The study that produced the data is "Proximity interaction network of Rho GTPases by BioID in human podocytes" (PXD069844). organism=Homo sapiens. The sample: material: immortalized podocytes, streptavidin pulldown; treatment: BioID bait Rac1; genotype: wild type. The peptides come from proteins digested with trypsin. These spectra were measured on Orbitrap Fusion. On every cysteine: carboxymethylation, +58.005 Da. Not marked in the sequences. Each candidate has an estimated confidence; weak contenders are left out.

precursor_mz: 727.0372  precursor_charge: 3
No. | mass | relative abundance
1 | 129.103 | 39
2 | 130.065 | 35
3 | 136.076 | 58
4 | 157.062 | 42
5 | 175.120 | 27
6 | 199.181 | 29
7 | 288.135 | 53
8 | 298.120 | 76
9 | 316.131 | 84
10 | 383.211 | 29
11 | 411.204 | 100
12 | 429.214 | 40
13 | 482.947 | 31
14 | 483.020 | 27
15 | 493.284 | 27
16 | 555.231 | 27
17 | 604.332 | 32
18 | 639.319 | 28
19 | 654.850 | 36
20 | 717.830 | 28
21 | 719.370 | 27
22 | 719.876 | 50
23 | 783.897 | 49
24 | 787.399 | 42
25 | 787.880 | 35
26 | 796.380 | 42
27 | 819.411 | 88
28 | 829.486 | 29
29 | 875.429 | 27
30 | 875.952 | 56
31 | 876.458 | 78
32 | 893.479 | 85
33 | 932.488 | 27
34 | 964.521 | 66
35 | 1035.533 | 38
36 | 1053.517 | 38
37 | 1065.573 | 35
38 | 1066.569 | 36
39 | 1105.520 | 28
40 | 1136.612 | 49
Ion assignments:
| m/z | ion |
|---|---|
| 493.28 | y4 |
| 893.48 | y8 |
| 964.52 | y9 |
| 1065.57 | y10 |
| 1136.61 | y11 |
| 604.33 | y12++ |
| 654.85 | y13++ |
| 719.37 | y14++ |
| 783.90 | y15++ |
| 819.41 | y16++ |
| 875.95 | y17++ |
| 932.49 | y18++ |
| 316.13 | b2 |
| 429.21 | b3 |
| 129.10 | y1-H2O |
| 829.49 | y8-CH4SO |
| 876.46 | y8-NH3 |
| 298.12 | b2-H2O |
| 411.20 | b3-H2O |
| 288.14 | a2 |
| 1066.57 | y10 13C |
Best candidate: EWLLAEETAATASAIEAM(ox)KK, 99%
Formula: C95H155N23O33S; Mass error: +0.9 ppm; Explained intensity: 63%; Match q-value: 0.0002; Protein: TRIO and F-actin-binding protein (TRIOBP, Q9H2D6); Observed mass: 2178.090 Da